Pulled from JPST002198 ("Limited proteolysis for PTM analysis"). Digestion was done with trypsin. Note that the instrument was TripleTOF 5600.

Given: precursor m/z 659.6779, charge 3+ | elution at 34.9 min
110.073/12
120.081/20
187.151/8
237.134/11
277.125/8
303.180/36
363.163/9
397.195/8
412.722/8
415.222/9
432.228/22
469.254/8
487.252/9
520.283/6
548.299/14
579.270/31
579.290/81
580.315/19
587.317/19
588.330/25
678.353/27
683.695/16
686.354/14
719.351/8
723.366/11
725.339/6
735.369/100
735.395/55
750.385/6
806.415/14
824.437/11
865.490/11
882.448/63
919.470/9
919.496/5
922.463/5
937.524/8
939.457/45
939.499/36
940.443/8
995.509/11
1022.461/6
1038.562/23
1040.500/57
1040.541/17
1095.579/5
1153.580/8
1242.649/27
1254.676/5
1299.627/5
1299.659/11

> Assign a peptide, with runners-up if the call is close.
VHKGDSVTITGFGVFEQR 0.99

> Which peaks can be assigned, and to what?
735.369 [y6] | 579.290 [y4] | 882.448 [y7] | 1040.500 [y9] | 939.457 [y8] | 303.180 [y2] | 678.353 [y5] | 1242.649 [b12] | 1038.562 [b10] | 432.228 [y3] | 120.081 [Imm-F] | 548.299 [b11++] | 806.415 [b8-H2O] | 110.073 [Imm-H] | 237.134 [b2] | 723.366 [b7] | 824.437 [b8] | 1299.659 [b13] | 469.254 [b9++] | 412.722 [b8++] | 937.524 [b9] | 1153.580 [y10] | 919.496 [b9-H2O] | 1095.579 [b11]